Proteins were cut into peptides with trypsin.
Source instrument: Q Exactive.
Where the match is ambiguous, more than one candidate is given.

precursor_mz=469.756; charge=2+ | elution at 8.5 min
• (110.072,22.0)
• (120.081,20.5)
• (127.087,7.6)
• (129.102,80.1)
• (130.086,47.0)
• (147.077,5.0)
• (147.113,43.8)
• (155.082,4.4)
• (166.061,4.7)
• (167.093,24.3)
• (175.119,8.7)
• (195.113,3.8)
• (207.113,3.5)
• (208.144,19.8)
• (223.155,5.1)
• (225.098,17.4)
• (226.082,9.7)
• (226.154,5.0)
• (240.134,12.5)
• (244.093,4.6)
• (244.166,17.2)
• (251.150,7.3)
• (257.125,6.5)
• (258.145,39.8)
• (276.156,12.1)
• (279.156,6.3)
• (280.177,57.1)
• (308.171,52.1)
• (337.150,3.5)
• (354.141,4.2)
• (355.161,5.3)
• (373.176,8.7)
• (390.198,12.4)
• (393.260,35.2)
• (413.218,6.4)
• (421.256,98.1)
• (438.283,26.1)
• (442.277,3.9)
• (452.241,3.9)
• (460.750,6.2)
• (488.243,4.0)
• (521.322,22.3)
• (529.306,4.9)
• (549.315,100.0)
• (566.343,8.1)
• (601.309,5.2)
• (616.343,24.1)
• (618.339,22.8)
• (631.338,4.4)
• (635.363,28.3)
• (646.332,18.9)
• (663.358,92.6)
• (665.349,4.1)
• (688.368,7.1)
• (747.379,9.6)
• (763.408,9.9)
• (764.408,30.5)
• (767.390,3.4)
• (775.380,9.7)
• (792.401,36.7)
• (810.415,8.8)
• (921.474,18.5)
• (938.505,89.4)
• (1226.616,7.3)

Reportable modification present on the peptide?
No, none to report.

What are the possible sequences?
LHNALNEK - 95%

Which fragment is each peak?
147.113 is y_1 | 276.156 is y_2 | 390.198 is y_3 | 688.368 is y_6 | 413.218 is y_7++ | 251.150 is b_2 | 549.315 is b_5 | 663.358 is b_6 | 792.401 is b_7 | 129.102 is y_1-H2O | 130.086 is y_1-NH3 | 258.145 is y_2-H2O | 373.176 is y_3-NH3 | 646.332 is b_6-NH3 | 775.380 is b_7-NH3 | 223.155 is a_2 | 521.322 is a_5 | 635.363 is a_6 | 764.408 is a_7 | 460.750 is precursor-H2O++ | 938.505 is precursor | 110.072 is Imm-H